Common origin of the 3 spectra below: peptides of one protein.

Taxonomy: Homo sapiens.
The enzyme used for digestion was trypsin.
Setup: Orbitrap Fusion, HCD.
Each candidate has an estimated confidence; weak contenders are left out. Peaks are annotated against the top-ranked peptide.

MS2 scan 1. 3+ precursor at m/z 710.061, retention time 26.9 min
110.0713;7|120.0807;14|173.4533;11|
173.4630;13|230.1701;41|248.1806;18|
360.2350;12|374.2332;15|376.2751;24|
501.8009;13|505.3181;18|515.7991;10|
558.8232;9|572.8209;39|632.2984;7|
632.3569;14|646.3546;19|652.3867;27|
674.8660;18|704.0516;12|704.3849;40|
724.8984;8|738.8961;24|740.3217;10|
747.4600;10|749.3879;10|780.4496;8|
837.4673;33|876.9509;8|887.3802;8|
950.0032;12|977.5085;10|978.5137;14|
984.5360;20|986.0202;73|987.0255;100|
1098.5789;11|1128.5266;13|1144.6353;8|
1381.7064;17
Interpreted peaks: 120.0807 F immonium | 230.1701 whole tag | 374.2332 b2++ | 376.2751 y1 | 505.3181 y2 | 515.7991 b4++ | 572.8209 b5++ | 646.3546 b6++ | 652.3867 y3 | 674.8660 b7++ | 704.0516 precursor-H2O+++ | 704.3849 precursor-NH3+++ | 738.8961 b8++ | 747.4600 b2 | 780.4496 y4 | 837.4673 y5 | 876.9509 b10++ | 984.5360 y6 | 1098.5789 y7 | 1144.6353 b5 | 1381.7064 y9
Interpretation: (+229.16)-C(+57.02)K(+229.16)PWNFGQFEK(+229.16)
Estimated probability: 99%

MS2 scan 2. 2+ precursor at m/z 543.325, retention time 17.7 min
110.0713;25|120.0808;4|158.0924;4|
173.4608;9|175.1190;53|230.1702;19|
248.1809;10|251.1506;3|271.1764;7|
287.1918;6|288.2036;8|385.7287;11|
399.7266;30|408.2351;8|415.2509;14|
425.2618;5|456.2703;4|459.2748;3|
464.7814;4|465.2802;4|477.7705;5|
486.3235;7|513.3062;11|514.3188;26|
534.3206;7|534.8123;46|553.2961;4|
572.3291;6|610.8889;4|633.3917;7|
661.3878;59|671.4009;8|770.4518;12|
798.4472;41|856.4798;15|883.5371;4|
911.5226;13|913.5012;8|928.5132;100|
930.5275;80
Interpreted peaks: 110.0713 H immonium | 120.0808 F immonium | 158.0924 y1-NH3 | 175.1190 y1 | 230.1702 whole tag | 251.1506 int HL | 271.1764 y2-NH3 | 287.1918 b1 | 288.2036 y2 | 399.7266 b5++ | 408.2351 y3-NH3 | 415.2509 b2 | 425.2618 y3 | 456.2703 b6++ | 486.3235 a3 | 514.3188 b3 | 534.3206 precursor-H2O++ | 534.8123 precursor-NH3++ | 572.3291 y4 | 633.3917 a4 | 661.3878 b4 | 671.4009 y5 | 770.4518 a5 | 798.4472 b5 | 883.5371 a6 | 911.5226 b6
Interpretation: (+229.16)-GQVFHLR
Estimated probability: 99%

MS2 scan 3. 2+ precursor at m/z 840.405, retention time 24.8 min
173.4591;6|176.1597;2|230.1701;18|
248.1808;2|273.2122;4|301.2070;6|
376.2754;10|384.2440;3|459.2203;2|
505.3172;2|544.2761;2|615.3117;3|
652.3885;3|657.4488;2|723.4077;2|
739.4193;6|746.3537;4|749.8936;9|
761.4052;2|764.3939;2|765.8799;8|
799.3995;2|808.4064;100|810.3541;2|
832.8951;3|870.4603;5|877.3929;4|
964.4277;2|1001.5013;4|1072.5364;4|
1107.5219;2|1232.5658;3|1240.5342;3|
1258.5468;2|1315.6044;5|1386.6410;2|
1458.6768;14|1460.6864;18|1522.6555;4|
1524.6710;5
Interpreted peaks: 230.1701 whole tag | 273.2122 a1 | 301.2070 b1 | 376.2754 y1 | 384.2440 b2-CH4SO | 505.3172 y2 | 544.2761 b3-CH4SO | 615.3117 b4-CH4SO | 652.3885 y3 | 739.4193 y4 | 746.3537 b5-CH4SO | 808.4064 precursor-CH4SO++ | 810.3541 b5 | 870.4603 y5 | 877.3929 b6-CH4SO | 964.4277 b7-CH4SO | 1001.5013 y6 | 1072.5364 y7 | 1232.5658 y8 | 1240.5342 b9-CH4SO | 1315.6044 y9-CH4SO
Interpretation: (+229.16)-AM(+15.99)C(+57.02)AMMSFEK(+229.16)
Estimated probability: 99%

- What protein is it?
  Protein-glutamine gamma-glutamyltransferase 4 (TGM4, P49221).

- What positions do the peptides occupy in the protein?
  GQVFHLR (39-45), CKPWNFGQFEK (176-186), AMCAMMSFEK (215-224).

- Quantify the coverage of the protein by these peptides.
  4% of the sequence (28 out of 684 residues).